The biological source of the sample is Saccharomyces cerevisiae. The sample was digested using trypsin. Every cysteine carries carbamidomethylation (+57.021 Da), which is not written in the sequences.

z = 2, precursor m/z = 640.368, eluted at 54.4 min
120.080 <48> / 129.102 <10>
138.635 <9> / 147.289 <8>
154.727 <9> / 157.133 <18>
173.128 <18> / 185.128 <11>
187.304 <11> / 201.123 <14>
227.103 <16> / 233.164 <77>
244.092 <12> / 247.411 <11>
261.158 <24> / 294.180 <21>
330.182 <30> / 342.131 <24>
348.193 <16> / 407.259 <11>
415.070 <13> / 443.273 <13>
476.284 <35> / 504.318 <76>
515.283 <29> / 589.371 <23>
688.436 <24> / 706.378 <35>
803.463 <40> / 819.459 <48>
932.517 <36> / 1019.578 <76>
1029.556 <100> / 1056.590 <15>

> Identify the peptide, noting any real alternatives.
#1 LFSLISDPIFK - high, 99%

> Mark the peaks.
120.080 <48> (immonium F) / 129.102 <10> (y1-H2O)
138.635 <9> (?) / 147.289 <8> (?)
154.727 <9> (?) / 157.133 <18> (?)
173.128 <18> (int. SL-CO) / 185.128 <11> (?)
187.304 <11> (?) / 201.123 <14> (int. SL)
227.103 <16> (?) / 233.164 <77> (a2)
244.092 <12> (?) / 247.411 <11> (?)
261.158 <24> (b2) / 294.180 <21> (y2)
330.182 <30> (b3-H2O) / 342.131 <24> (?)
348.193 <16> (b3) / 407.259 <11> (y3)
415.070 <13> (?) / 443.273 <13> (?)
476.284 <35> (?) / 504.318 <76> (y4)
515.283 <29> (?) / 589.371 <23> (?)
688.436 <24> (?) / 706.378 <35> (y6)
803.463 <40> (?) / 819.459 <48> (y7)
932.517 <36> (?) / 1019.578 <76> (y9)
1029.556 <100> (?) / 1056.590 <15> (?)

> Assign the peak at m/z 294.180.
The peak at m/z 294.180 is assigned to y2, which represents the last 2 residues (FK), charge 1+.

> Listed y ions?
y2, y3, y4, y6, y7 and y9.